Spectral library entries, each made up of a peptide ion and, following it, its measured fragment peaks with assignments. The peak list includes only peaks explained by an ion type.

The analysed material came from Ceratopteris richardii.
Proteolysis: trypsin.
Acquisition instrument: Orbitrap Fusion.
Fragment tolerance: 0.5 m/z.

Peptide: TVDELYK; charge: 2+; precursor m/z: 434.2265
173.07 219 a2
201.10 159 b2
310.11 16 y2
423.24 14 y3
425.02 54 precursor-18^2
552.13 21 y4
667.14 999 y5
668.03 318 y5+i
Est. probability: 99%

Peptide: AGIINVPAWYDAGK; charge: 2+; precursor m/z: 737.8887
355.08 27 b4
390.13 32 y4
452.10 55 b5-17
469.16 32 b5
540.19 41 a6
551.15 197 b6-17
552.18 67 b6-17+i
568.18 343 b6
569.23 105 b6+i
665.11 34 b7
907.20 999 y8
908.17 611 y8+i
1006.25 116 y9
1007.29 85 y9+i
1120.27 280 y10
1121.28 185 y10+i
1233.39 59 y11
1234.33 41 y11+i
Est. probability: 99%

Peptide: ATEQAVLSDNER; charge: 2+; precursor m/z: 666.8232
418.11 68 y3
429.99 59 b4
483.12 73 b5-18
484.07 75 b5-17
501.09 244 b5
502.02 64 b5+i
533.10 249 y4
534.07 83 y4+i
580.75 117 y10^2
582.06 313 b6-18
600.12 453 b6
601.17 99 b6+i
602.16 107 y5-18
620.09 955 y5
621.05 246 y5+i
657.48 337 precursor-18^2
695.17 189 b7-18
713.16 473 b7
714.15 170 b7+i
733.13 999 y6
734.10 477 y6+i
782.17 88 b8-18
800.21 134 b8
801.15 53 b8+i
832.18 494 y7
833.13 233 y7+i
903.24 223 y8
904.24 113 y8+i
1031.20 90 y9
1032.25 55 y9+i
Est. probability: 99%

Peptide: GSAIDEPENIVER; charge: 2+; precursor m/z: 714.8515
301.12 66 a4
329.23 83 b4
426.13 59 b5-18
444.20 53 b5
555.26 171 b6-18
573.24 295 b6
607.36 162 y10^2
630.31 54 y5
705.93 546 precursor-18^2
856.38 999 y7
857.46 377 y7+i
985.42 235 y8
986.45 59 y8+i
1026.41 152 b10
1027.55 53 b10+i
1100.47 643 y9
1101.37 298 y9+i
1125.46 65 b11
Est. probability: 99%